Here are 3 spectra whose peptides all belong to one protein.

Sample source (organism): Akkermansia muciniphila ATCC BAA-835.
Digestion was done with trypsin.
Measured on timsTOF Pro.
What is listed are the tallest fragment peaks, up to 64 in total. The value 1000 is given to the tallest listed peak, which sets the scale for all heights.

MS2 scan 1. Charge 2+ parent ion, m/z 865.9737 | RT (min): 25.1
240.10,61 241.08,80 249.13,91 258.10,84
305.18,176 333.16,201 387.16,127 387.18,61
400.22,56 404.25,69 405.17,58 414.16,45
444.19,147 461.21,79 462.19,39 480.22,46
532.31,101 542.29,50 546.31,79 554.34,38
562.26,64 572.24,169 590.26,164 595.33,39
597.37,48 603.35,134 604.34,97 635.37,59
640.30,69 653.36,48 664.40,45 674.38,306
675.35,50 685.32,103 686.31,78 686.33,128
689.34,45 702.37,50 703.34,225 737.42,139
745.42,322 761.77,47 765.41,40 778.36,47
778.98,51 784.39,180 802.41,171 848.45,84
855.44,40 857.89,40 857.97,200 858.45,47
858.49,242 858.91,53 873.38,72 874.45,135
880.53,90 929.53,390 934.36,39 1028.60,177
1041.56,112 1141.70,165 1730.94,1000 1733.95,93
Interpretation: EQFGQLVALAAAQVTGK
Certainty: 99%
Assigned peaks:
1730.94: precursor+
929.53: y10+
745.42: y8+
674.38: y7+
858.49: y9+
703.34: b6+
784.39: b7-H2O+
1028.60: y11+
305.18: y3+
802.41: b7+
572.24: b5-H2O+
1141.70: y12+
590.26: b5+
444.19: b4-H2O+
737.42: y15++
603.35: y6+
387.16: b3-H2O+
685.32: b6-H2O+
532.31: y5+
241.08: b2-NH3+
461.21: QFGQ internal
686.31: b6-NH3+
404.25: y4+
562.26: a5+
240.10: b2-H2O+
635.37: y13++
400.22: AQVT internal
675.35: a6+
855.44: b8-H2O+
462.19: b4+

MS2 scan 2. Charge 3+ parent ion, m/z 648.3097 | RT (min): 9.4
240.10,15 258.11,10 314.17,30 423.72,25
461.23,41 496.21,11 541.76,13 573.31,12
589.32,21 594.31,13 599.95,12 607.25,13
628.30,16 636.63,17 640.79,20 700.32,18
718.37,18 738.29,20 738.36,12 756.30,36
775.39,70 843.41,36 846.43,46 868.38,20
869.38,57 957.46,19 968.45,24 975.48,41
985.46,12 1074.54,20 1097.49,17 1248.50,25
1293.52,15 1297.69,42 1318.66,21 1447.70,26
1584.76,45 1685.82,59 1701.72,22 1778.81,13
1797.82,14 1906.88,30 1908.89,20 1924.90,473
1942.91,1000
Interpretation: EQTHEMLVEAGEKGQEK
Certainty: 99%
Assigned peaks:
1942.91: precursor+
775.39: y7+
1685.82: y15+
869.38: b7+
846.43: y8+
1584.76: y14+
975.48: y9+
461.23: y4+
843.41: y15++
756.30: b6+
1447.70: y13+
423.72: y8++
968.45: b8+
1318.66: y12+
738.29: b6-H2O+
1074.54: y10+
957.46: y9-H2O+
718.37: y6+
1097.49: b9+
240.10: b2-H2O+
594.31: y11++
607.25: b5-H2O+
258.11: b2+

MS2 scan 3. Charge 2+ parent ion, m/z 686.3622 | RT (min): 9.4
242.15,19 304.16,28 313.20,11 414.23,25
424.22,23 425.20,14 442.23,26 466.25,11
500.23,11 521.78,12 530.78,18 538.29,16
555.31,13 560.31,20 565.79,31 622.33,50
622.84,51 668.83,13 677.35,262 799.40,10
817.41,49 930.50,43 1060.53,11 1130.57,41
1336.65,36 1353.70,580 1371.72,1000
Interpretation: QLAELEQQKER
Certainty: 99%
Assigned peaks:
1371.72: precursor+
677.35: precursor-H2O++
622.84: y10++ isotope
622.33: y10++
817.41: y6+
930.50: y7+
1130.57: y9+
565.79: y9++
304.16: y2+
442.23: b4+
424.22: b4-H2O+
560.31: y4+
242.15: b2+
538.29: b5-NH3+
425.20: b4-NH3+
555.31: b5+
500.23: ELEQ internal
799.40: y6-H2O+

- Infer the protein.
  ATP synthase subunit b (atpF, B2UNX8).

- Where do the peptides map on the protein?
  EQTHEMLVEAGEKGQEK (76-92), QLAELEQQKER (124-134), EQFGQLVALAAAQVTGK (139-155).

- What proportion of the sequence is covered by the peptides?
  45 of 175 residues, which is 26%.